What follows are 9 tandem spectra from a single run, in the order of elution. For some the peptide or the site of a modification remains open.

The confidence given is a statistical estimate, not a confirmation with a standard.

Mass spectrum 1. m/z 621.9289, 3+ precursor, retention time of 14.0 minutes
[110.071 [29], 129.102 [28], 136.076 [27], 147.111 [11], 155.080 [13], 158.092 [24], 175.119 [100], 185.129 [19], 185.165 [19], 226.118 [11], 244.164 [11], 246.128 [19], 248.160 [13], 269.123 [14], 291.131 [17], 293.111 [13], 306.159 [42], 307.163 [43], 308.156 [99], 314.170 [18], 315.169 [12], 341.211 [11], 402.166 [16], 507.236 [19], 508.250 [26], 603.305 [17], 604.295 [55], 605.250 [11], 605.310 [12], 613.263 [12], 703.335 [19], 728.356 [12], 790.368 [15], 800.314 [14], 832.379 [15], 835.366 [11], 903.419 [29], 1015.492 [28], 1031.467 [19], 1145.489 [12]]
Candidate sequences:
1) C[+57.0215]LYHTEGEHC[+57.0215]QLC[+57.0215]R selected as M+1 - 0.35
2) EDLNSHSPSPGGC[+57.0215]YDTK - 0.20
Fragment ions under the best match:
[110.071 [29] [imm H], 129.102 [28] [none], 136.076 [27] [imm Y], 147.111 [11] [none], 155.080 [13] [none], 158.092 [24] [y1-NH3], 175.119 [100] [y1], 185.129 [19] [none], 185.165 [19] [none], 226.118 [11] [none], 244.164 [11] [none], 246.128 [19] [a2], 248.160 [13] [none], 269.123 [14] [none], 291.131 [17] [none], 293.111 [13] [none], 306.159 [42] [none], 307.163 [43] [none], 308.156 [99] [none], 314.170 [18] [none], 315.169 [12] [none], 341.211 [11] [none], 402.166 [16] [none], 507.236 [19] [none], 508.250 [26] [none], 603.305 [17] [none], 604.295 [55] [none], 605.250 [11] [none], 605.310 [12] [none], 613.263 [12] [none], 703.335 [19] [none], 728.356 [12] [none], 790.368 [15] [none], 800.314 [14] [none], 832.379 [15] [none], 835.366 [11] [none], 903.419 [29] [none], 1015.492 [28] [none], 1031.467 [19] [none], 1145.489 [12] [none]]

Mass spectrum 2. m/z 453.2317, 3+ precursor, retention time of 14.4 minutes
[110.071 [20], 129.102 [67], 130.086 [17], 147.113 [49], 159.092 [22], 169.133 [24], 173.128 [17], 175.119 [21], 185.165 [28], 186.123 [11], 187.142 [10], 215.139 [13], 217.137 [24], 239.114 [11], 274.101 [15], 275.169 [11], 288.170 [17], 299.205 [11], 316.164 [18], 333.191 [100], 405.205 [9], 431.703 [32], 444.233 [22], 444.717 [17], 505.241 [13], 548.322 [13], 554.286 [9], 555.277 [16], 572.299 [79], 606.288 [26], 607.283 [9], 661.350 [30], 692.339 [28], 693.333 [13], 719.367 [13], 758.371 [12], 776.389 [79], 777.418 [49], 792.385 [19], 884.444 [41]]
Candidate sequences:
1) LTHEEEAC[+57.0215]LKK - 0.50
Fragment ions:
[110.071 [20] [imm H], 129.102 [67] [y1-H2O], 130.086 [17] [y1-NH3], 147.113 [49] [y1], 159.092 [22] [none], 169.133 [24] [none], 173.128 [17] [none], 175.119 [21] [none], 185.165 [28] [none], 186.123 [11] [none], 187.142 [10] [a2], 215.139 [13] [b2], 217.137 [24] [none], 239.114 [11] [none], 274.101 [15] [none], 275.169 [11] [none], 288.170 [17] [none], 299.205 [11] [none], 316.164 [18] [none], 333.191 [100] [none], 405.205 [9] [none], 431.703 [32] [none], 444.233 [22] [none], 444.717 [17] [none], 505.241 [13] [none], 548.322 [13] [y4], 554.286 [9] [none], 555.277 [16] [none], 572.299 [79] [none], 606.288 [26] [b10(2+)], 607.283 [9] [none], 661.350 [30] [none], 692.339 [28] [none], 693.333 [13] [none], 719.367 [13] [none], 758.371 [12] [none], 776.389 [79] [none], 777.418 [49] [none], 792.385 [19] [none], 884.444 [41] [none]]

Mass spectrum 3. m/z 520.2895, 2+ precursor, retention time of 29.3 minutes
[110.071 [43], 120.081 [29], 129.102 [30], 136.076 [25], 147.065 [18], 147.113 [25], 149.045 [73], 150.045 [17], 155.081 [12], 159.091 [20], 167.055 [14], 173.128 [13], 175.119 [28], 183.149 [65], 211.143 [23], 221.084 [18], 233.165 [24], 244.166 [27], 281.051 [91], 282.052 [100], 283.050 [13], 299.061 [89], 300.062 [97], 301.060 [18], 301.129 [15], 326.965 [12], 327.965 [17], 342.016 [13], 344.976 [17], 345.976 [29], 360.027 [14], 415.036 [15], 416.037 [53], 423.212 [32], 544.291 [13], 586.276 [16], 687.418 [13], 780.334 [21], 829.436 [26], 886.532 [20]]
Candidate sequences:
1) PLWVHYPK - 0.40
Fragment ions:
[110.071 [43] [imm H], 120.081 [29] [none], 129.102 [30] [y1-H2O], 136.076 [25] [imm Y], 147.065 [18] [none], 147.113 [25] [y1], 149.045 [73] [none], 150.045 [17] [none], 155.081 [12] [none], 159.091 [20] [imm W], 167.055 [14] [none], 173.128 [13] [none], 175.119 [28] [none], 183.149 [65] [a2], 211.143 [23] [b2], 221.084 [18] [none], 233.165 [24] [none], 244.166 [27] [y2], 281.051 [91] [none], 282.052 [100] [none], 283.050 [13] [none], 299.061 [89] [none], 300.062 [97] [none], 301.060 [18] [none], 301.129 [15] [none], 326.965 [12] [none], 327.965 [17] [none], 342.016 [13] [none], 344.976 [17] [none], 345.976 [29] [none], 360.027 [14] [none], 415.036 [15] [none], 416.037 [53] [none], 423.212 [32] [int. WVH], 544.291 [13] [y4], 586.276 [16] [int. WVHY], 687.418 [13] [none], 780.334 [21] [none], 829.436 [26] [y6], 886.532 [20] [none]]

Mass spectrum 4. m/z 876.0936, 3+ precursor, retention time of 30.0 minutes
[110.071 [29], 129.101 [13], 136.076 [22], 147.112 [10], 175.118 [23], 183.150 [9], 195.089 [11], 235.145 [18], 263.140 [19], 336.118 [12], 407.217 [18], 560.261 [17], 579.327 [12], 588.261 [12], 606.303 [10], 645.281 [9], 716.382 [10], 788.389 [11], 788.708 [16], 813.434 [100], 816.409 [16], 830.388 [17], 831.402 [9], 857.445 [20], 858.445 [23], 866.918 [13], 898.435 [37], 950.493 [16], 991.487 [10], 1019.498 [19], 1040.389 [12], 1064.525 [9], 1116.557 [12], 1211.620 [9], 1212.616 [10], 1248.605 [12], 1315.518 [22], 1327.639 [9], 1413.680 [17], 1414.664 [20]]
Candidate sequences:
1) VYMGHGGKPWVSDFNHPHYLAGR selected as M+1 - 0.99
From protein: Cytosolic non-specific dipeptidase (CNDP2, Q3ZC84) | Protein positions: 376-398
Fragment ions:
[110.071 [29] [imm H], 129.101 [13] [none], 136.076 [22] [imm Y], 147.112 [10] [none], 175.118 [23] [y1], 183.150 [9] [none], 195.089 [11] [int. GH], 235.145 [18] [a2], 263.140 [19] [b2], 336.118 [12] [none], 407.217 [18] [y7(2+)], 560.261 [17] [a5], 579.327 [12] [y5], 588.261 [12] [b5], 606.303 [10] [y10(2+)], 645.281 [9] [b6], 716.382 [10] [y6], 788.389 [11] [none], 788.708 [16] [none], 813.434 [100] [y7], 816.409 [16] [none], 830.388 [17] [b8], 831.402 [9] [none], 857.445 [20] [none], 858.445 [23] [none], 866.918 [13] [none], 898.435 [37] [y15(2+)], 950.493 [16] [y8], 991.487 [10] [none], 1019.498 [19] [y18(2+)], 1040.389 [12] [none], 1064.525 [9] [y9], 1116.557 [12] [y20(2+)], 1211.620 [9] [y10], 1212.616 [10] [b11], 1248.605 [12] [none], 1315.518 [22] [none], 1327.639 [9] [none], 1413.680 [17] [y12], 1414.664 [20] [b13]]

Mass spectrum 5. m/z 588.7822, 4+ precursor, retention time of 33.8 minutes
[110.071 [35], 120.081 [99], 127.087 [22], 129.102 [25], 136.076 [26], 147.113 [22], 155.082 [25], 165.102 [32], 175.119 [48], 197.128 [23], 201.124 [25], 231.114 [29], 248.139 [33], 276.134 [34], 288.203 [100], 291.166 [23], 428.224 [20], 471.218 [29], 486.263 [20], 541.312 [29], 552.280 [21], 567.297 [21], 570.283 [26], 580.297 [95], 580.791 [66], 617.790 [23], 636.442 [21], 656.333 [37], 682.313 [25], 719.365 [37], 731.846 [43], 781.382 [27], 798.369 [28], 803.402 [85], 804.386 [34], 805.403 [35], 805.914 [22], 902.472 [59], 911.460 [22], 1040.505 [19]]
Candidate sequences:
1) FQEN[+0.9840]GTIVVEGHELHEEDIR - 0.85
From protein: Isoleucine--tRNA ligase, cytoplasmic (IARS1, A0AAA9TK25) | Protein positions: 943-962
Fragment ions:
[110.071 [35] [imm H], 120.081 [99] [imm F], 127.087 [22] [none], 129.102 [25] [none], 136.076 [26] [none], 147.113 [22] [none], 155.082 [25] [none], 165.102 [32] [none], 175.119 [48] [y1], 197.128 [23] [none], 201.124 [25] [none], 231.114 [29] [none], 248.139 [33] [a2], 276.134 [34] [b2], 288.203 [100] [y2], 291.166 [23] [none], 428.224 [20] [none], 471.218 [29] [none], 486.263 [20] [none], 541.312 [29] [none], 552.280 [21] [none], 567.297 [21] [none], 570.283 [26] [none], 580.297 [95] [none], 580.791 [66] [none], 617.790 [23] [y10(2+)], 636.442 [21] [none], 656.333 [37] [none], 682.313 [25] [y11(2+)], 719.365 [37] [none], 731.846 [43] [y12(2+)], 781.382 [27] [y13(2+)], 798.369 [28] [y6], 803.402 [85] [none], 804.386 [34] [none], 805.403 [35] [none], 805.914 [22] [none], 902.472 [59] [none], 911.460 [22] [y7], 1040.505 [19] [y8]]

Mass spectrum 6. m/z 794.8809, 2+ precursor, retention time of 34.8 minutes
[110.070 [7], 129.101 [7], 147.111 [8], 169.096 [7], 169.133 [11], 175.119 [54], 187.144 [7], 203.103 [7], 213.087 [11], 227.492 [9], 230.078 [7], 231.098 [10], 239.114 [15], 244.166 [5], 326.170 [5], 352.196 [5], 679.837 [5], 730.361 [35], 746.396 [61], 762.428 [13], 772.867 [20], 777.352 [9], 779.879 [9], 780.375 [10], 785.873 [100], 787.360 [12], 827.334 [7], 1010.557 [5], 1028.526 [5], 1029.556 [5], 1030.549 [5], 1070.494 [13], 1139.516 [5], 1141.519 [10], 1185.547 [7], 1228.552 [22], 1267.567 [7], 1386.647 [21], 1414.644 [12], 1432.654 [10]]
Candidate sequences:
1) ETISASSEQLAQFR, carrying a sodium ion in place of a proton (+21.982 Da) at an undetermined site - 0.40
Fragment ions:
[110.070 [7] [none], 129.101 [7] [none], 147.111 [8] [none], 169.096 [7] [none], 169.133 [11] [none], 175.119 [54] [y1], 187.144 [7] [none], 203.103 [7] [a2], 213.087 [11] [b2-H2O], 227.492 [9] [none], 230.078 [7] [none], 231.098 [10] [b2], 239.114 [15] [none], 244.166 [5] [none], 326.170 [5] [b3-H2O], 352.196 [5] [none], 679.837 [5] [y12(2+)], 730.361 [35] [y13(2+)], 746.396 [61] [none], 762.428 [13] [y6], 772.867 [20] [none], 777.352 [9] [none], 779.879 [9] [none], 780.375 [10] [none], 785.873 [100] [precursor-H2O(2+)], 787.360 [12] [none], 827.334 [7] [b8], 1010.557 [5] [none], 1028.526 [5] [none], 1029.556 [5] [none], 1030.549 [5] [none], 1070.494 [13] [y9-NH3], 1139.516 [5] [b11], 1141.519 [10] [y10-NH3], 1185.547 [7] [none], 1228.552 [22] [y11-NH3], 1267.567 [7] [b12], 1386.647 [21] [a13], 1414.644 [12] [b13], 1432.654 [10] [none]]

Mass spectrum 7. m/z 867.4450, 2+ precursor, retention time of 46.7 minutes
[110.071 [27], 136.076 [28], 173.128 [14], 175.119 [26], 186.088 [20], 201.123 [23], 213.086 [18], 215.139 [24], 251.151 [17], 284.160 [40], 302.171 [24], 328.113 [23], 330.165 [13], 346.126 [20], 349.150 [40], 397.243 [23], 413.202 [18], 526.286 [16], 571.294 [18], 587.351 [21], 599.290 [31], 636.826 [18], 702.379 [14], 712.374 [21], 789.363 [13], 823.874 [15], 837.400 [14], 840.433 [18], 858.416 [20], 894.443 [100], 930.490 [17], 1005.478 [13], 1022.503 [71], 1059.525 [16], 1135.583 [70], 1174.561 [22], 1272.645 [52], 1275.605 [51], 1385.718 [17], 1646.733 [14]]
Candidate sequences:
1) NAYLHLQPFYNPTR - 0.99
From protein: Alpha-2-macroglobulin like 1 (A2ML1, F1MB32) | Protein positions: 438-451
Fragment ions:
[110.071 [27] [imm H], 136.076 [28] [imm Y], 173.128 [14] [none], 175.119 [26] [y1], 186.088 [20] [b2], 201.123 [23] [none], 213.086 [18] [none], 215.139 [24] [none], 251.151 [17] [int. LH], 284.160 [40] [none], 302.171 [24] [none], 328.113 [23] [none], 330.165 [13] [none], 346.126 [20] [none], 349.150 [40] [b3], 397.243 [23] [none], 413.202 [18] [none], 526.286 [16] [none], 571.294 [18] [a5], 587.351 [21] [none], 599.290 [31] [b5], 636.826 [18] [y10(2+)], 702.379 [14] [none], 712.374 [21] [b6], 789.363 [13] [none], 823.874 [15] [none], 837.400 [14] [none], 840.433 [18] [b7], 858.416 [20] [none], 894.443 [100] [y7], 930.490 [17] [none], 1005.478 [13] [y8-NH3], 1022.503 [71] [y8], 1059.525 [16] [none], 1135.583 [70] [y9], 1174.561 [22] [none], 1272.645 [52] [y10], 1275.605 [51] [none], 1385.718 [17] [y11], 1646.733 [14] [none]]

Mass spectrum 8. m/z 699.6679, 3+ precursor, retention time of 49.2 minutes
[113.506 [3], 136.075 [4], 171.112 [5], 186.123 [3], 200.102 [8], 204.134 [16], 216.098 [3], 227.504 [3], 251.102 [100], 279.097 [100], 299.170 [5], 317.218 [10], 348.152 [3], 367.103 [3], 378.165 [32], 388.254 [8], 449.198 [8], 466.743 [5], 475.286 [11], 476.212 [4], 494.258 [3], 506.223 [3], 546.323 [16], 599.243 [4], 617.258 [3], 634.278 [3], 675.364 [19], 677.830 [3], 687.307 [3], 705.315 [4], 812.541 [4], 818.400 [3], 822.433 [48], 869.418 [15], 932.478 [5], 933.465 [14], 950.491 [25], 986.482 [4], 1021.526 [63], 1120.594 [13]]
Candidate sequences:
1) KM[+15.9949]AETGGATDVSGKGQDGVGSK selected as M+1 - 0.45
Fragment ions:
[113.506 [3] [none], 136.075 [4] [none], 171.112 [5] [none], 186.123 [3] [none], 200.102 [8] [none], 204.134 [16] [none], 216.098 [3] [none], 227.504 [3] [none], 251.102 [100] [none], 279.097 [100] [none], 299.170 [5] [none], 317.218 [10] [none], 348.152 [3] [none], 367.103 [3] [none], 378.165 [32] [none], 388.254 [8] [none], 449.198 [8] [none], 466.743 [5] [y10(2+)], 475.286 [11] [none], 476.212 [4] [b4], 494.258 [3] [none], 506.223 [3] [none], 546.323 [16] [none], 599.243 [4] [none], 617.258 [3] [b6-NH3], 634.278 [3] [b6], 675.364 [19] [none], 677.830 [3] [none], 687.307 [3] [none], 705.315 [4] [none], 812.541 [4] [none], 818.400 [3] [none], 822.433 [48] [none], 869.418 [15] [none], 932.478 [5] [y10], 933.465 [14] [none], 950.491 [25] [none], 986.482 [4] [none], 1021.526 [63] [none], 1120.594 [13] [none]]

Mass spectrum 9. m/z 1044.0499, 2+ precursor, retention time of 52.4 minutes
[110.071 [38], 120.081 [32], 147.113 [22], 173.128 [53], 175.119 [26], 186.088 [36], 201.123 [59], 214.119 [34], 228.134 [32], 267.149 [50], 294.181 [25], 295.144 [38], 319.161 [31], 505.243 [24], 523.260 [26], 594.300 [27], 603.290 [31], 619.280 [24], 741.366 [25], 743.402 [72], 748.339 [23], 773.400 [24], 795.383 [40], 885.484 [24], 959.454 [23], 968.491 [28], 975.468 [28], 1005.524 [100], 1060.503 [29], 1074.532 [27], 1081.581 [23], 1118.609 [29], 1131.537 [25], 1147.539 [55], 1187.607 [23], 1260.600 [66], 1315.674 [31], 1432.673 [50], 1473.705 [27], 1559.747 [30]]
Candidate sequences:
1) LSHNAAFVQLPIGLESDFK selected as M+1 - 0.99
From protein: Elongation factor G, mitochondrial (GFM1, A0AAA9TGR1) | Protein positions: 203-221
Fragment ions:
[110.071 [38] [imm H], 120.081 [32] [imm F], 147.113 [22] [y1], 173.128 [53] [a2], 175.119 [26] [none], 186.088 [36] [none], 201.123 [59] [b2], 214.119 [34] [none], 228.134 [32] [none], 267.149 [50] [none], 294.181 [25] [y2], 295.144 [38] [none], 319.161 [31] [none], 505.243 [24] [b5-H2O], 523.260 [26] [b5], 594.300 [27] [b6], 603.290 [31] [none], 619.280 [24] [none], 741.366 [25] [b7], 743.402 [72] [none], 748.339 [23] [none], 773.400 [24] [none], 795.383 [40] [y7], 885.484 [24] [none], 959.454 [23] [none], 968.491 [28] [b9], 975.468 [28] [none], 1005.524 [100] [y9], 1060.503 [29] [none], 1074.532 [27] [none], 1081.581 [23] [b10], 1118.609 [29] [y10], 1131.537 [25] [none], 1147.539 [55] [none], 1187.607 [23] [none], 1260.600 [66] [none], 1315.674 [31] [none], 1432.673 [50] [none], 1473.705 [27] [none], 1559.747 [30] [none]]

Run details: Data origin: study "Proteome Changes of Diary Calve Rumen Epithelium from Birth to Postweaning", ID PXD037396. Origin (species): Bos taurus. Sample conditions: strain: Holstein; material: rumen epithelium. Proteolysis: trypsin. Setup: Q Exactive HF, HCD.